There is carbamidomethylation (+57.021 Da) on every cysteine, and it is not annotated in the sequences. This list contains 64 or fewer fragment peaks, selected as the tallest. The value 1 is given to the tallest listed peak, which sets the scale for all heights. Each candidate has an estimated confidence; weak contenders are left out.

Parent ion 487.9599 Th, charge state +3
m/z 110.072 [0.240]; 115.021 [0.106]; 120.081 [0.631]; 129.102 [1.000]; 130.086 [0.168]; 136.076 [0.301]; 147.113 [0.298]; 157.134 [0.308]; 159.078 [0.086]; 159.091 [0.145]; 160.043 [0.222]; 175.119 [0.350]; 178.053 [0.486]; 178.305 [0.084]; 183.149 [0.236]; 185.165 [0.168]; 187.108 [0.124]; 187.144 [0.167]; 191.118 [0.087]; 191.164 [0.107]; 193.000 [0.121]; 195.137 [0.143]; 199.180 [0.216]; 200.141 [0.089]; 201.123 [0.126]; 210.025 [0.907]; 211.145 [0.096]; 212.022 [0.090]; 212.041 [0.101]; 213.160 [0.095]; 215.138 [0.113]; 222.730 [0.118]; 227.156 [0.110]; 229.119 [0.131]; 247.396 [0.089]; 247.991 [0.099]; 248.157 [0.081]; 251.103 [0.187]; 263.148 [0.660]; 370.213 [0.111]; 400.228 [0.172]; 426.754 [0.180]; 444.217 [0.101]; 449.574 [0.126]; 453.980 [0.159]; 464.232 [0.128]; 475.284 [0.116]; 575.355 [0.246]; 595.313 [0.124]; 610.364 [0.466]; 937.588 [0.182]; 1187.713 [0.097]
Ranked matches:
- RRPDLTLPLPQR (99%)
Theoretical neutral mass: 1460.8576 Da; Error: +0.2 ppm; Share of listed intensity explained: 20%; Bonds covered: 6 of 11; Species: Arabidopsis thaliana; Residues the ladder does not order: R1-D4, L5-T6, P10-Q11
Peak assignments: 175.119 is y1, 263.148 is b4²⁺, 370.213 is b6²⁺, 400.228 is y3, 426.754 is b7²⁺, 475.284 is b8²⁺, 610.364 is y5, 937.588 is y8

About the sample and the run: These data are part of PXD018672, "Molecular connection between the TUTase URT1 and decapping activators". The sample analysed here came from Arabidopsis thaliana. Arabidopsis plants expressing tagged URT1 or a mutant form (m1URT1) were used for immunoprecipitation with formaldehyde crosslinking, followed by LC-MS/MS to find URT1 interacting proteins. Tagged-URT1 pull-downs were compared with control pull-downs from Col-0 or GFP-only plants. Digestion enzyme: trypsin.